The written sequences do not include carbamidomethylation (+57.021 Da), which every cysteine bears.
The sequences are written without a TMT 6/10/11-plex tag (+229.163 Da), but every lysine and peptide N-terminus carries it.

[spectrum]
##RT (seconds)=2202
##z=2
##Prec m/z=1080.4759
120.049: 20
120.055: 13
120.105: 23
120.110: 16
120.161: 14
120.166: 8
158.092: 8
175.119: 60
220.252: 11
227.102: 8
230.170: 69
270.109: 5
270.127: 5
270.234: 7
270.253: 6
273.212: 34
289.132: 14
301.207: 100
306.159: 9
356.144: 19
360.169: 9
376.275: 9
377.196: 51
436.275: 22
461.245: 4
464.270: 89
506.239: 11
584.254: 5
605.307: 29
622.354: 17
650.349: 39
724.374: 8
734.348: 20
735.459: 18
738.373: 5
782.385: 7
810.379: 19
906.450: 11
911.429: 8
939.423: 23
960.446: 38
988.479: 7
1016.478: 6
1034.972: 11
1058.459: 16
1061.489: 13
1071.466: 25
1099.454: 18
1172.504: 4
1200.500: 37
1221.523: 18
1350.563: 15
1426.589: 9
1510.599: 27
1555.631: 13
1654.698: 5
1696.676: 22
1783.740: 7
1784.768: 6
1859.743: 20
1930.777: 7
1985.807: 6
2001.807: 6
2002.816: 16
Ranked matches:
1) AYWCECTPEEVEAMR (0.99)
Mods: only the fixed ones | Monoisotopic mass: 2158.9325 Da | Error: +2.2 ppm | Intensity explained: 78% | Backbone bonds with an ion: 13 of 14 | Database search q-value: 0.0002 | From protein: Glutamate--tRNA ligase (gltX, A0ABX6NET2) | Protein positions: 100-114 | Measured neutral mass: 2158.937 Da
Interpreted peaks:
158.092: y(1)-NH3
175.119: y(1)
227.102: int. PE
230.170: whole tag
273.212: a(1)
289.132: y(2)-NH3
301.207: b(1)
306.159: y(2)
356.144: int. PEE
360.169: y(3)-NH3
377.196: y(3)
436.275: a(2)
464.270: b(2)
506.239: y(4)
584.254: int. PEEVE
605.307: y(5)
622.354: a(3)
650.349: b(3)
734.348: y(6)
782.385: a(4)
810.379: b(4)
911.429: a(5)
939.423: b(5)
960.446: y(8)
1061.489: y(9)
1071.466: parent-H2O^2+
1099.454: b(6)
1172.504: a(7)
1200.500: b(7)
1221.523: y(10)
1350.563: y(11)
1426.589: b(9)
1510.599: y(12)
1555.631: b(10)
1654.698: b(11)
1696.676: y(13)
1783.740: b(12)
1859.743: y(14)

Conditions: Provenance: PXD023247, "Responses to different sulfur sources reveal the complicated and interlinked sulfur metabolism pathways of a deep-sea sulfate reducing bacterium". Sample organism: Oceanidesulfovibrio marinus. Experimental condition: run type: fraction series; strain: CS1; material: cells. Protease used: trypsin. Peptides were fragmented with HCD and the spectra were recorded on Q Exactive Plus.